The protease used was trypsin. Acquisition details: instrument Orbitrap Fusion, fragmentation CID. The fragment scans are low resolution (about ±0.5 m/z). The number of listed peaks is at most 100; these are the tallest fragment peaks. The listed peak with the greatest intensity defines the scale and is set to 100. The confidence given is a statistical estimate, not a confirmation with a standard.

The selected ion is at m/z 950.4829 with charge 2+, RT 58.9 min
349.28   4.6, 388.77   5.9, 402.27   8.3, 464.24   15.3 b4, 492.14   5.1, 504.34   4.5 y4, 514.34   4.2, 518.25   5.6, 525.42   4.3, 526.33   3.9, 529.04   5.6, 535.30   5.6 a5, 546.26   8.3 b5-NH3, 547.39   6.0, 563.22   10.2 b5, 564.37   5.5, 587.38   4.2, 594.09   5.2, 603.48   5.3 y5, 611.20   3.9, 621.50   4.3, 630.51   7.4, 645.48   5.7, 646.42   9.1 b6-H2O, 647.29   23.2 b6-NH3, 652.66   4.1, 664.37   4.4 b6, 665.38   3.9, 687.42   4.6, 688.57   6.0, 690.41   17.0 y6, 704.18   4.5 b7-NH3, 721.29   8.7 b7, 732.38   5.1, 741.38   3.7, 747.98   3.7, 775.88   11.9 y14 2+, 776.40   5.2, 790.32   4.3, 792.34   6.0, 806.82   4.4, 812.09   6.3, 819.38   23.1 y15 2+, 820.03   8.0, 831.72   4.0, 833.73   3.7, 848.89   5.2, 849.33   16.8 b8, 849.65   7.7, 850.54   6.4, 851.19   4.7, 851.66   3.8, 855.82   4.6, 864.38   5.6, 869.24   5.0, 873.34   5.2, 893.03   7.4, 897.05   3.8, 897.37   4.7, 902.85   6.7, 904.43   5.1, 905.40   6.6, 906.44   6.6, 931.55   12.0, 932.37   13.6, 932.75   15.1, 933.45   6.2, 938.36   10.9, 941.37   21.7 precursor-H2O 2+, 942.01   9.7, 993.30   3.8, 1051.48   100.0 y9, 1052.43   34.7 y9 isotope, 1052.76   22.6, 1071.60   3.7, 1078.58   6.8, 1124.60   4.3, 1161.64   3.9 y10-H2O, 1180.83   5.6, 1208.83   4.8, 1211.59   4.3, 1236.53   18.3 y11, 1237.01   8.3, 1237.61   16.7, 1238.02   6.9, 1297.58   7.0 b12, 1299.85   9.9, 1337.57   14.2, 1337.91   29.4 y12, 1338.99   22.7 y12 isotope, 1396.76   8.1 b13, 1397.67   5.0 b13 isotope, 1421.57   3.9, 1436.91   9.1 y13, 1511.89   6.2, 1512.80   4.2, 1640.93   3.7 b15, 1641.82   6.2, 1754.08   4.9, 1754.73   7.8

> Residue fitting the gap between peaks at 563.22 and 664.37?
That is a gap of 101.15, so it matches threonine (T) (residue mass 101.05).

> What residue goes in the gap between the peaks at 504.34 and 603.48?
The interval measures 99.14 and matches valine (V), residue mass 99.07.

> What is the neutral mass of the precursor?
1898.951 Da, obtained as 2 × (m/z − 1.00728).

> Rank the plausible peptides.
VYSNVTGKPYTSVDEIK (confidence 0.99)